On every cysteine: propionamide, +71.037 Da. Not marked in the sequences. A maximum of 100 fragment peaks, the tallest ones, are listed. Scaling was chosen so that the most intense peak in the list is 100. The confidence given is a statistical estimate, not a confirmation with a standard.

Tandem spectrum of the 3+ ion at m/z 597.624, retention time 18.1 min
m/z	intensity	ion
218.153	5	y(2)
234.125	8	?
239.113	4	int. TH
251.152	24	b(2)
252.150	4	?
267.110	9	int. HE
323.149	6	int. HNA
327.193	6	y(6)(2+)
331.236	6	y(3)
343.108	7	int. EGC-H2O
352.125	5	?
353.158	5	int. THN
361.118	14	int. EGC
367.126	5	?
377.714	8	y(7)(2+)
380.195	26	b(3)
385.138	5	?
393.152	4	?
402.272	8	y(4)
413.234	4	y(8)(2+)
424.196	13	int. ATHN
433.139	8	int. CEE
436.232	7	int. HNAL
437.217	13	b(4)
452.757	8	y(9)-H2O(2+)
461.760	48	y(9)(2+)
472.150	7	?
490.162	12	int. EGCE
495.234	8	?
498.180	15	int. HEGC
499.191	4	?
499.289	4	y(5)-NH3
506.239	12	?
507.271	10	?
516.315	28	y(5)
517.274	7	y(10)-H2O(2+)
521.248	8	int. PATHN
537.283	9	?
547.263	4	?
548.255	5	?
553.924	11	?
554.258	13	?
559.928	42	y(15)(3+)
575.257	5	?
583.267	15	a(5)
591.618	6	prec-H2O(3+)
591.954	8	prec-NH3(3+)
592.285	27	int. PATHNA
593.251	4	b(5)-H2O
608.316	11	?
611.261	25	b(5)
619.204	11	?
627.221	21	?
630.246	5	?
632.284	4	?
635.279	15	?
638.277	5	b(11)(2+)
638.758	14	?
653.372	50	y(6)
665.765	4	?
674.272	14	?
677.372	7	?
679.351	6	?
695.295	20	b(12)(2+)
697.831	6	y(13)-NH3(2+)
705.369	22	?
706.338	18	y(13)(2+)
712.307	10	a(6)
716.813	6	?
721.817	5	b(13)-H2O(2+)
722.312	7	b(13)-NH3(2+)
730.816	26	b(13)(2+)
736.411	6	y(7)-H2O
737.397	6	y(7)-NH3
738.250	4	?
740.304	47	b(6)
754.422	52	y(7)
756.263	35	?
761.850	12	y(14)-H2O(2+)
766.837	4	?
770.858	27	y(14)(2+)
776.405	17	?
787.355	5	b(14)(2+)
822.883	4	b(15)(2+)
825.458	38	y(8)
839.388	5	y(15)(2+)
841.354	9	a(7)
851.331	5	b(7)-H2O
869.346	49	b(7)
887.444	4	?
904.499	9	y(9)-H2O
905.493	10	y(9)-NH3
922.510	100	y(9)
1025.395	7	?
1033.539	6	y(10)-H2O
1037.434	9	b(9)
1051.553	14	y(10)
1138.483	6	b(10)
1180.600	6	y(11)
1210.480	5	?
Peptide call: IHEGCEEPATHNALAK
Estimated probability: 0.99
Chemical formula: C75H119N23O26S | Cleavages seen: 15 of 15 | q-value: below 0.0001 | Protein: Clathrin heavy chain 1 (CLTC, Q00610) | Residues: 866-881 | Organism: Homo sapiens | Observed mass: 1789.850 Da | Order not shown by the fragments: none

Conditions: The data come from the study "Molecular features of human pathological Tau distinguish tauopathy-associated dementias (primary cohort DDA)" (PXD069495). Sample: Homo sapiens. Conditions of this sample: material: cerebral cortex; clinical group: Alzheimer disease; extract: sarkosyl-insoluble fraction. Digestion: trypsin. Mass spectrometer used: timsTOF Pro.